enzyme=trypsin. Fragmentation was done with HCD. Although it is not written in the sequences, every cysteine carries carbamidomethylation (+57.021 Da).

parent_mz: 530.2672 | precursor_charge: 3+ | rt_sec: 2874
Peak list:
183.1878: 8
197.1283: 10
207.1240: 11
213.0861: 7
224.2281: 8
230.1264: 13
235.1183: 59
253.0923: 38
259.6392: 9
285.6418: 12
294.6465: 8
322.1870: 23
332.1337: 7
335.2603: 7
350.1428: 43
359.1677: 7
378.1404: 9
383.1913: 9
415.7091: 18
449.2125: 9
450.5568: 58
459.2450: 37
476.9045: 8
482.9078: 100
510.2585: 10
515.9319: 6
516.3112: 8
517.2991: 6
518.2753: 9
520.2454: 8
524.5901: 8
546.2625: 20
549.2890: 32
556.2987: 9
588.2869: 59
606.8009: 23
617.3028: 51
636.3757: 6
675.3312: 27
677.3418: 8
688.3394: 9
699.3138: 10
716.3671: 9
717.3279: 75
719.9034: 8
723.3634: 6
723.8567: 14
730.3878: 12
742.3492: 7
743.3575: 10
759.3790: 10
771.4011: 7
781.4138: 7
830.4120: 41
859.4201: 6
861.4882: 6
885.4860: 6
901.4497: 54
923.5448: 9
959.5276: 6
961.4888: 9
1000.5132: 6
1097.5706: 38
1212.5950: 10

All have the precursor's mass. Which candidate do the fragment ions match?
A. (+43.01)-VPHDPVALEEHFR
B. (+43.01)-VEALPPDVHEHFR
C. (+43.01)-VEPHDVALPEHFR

Option A. Match counts for b and y ions: 19 for A, 6 for B and 6 for C.

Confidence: very high
Ions assigned:
| m/z | ion |
|---|---|
| 322.1870 | y2 |
| 459.2450 | y3 |
| 230.1264 | y3++ |
| 588.2869 | y4 |
| 294.6465 | y4++ |
| 717.3279 | y5 |
| 359.1677 | y5++ |
| 830.4120 | y6 |
| 415.7091 | y6++ |
| 901.4497 | y7 |
| 1000.5132 | y8 |
| 1097.5706 | y9 |
| 549.2890 | y9++ |
| 1212.5950 | y10 |
| 606.8009 | y10++ |
| 675.3312 | y11++ |
| 450.5568 | y11+++ |
| 723.8567 | y12++ |
| 482.9078 | y12+++ |
| 688.3394 | b6 |
| 759.3790 | b7 |
| 285.6418 | y4-H2O++ |
| 699.3138 | y5-H2O |
| 524.5901 | parent-NH3+++ |
| 197.1283 | int. PV |
| 207.1240 | int. PH-CO |
| 213.0861 | int. DP |
| 235.1183 | int. PH |
| 253.0923 | int. HD |
| 350.1428 | int. PHD |
| 383.1913 | int. DPVA |
| 449.2125 | int. HDPV |
| 546.2625 | int. PHDPV |
| 617.3028 | int. PHDPVA |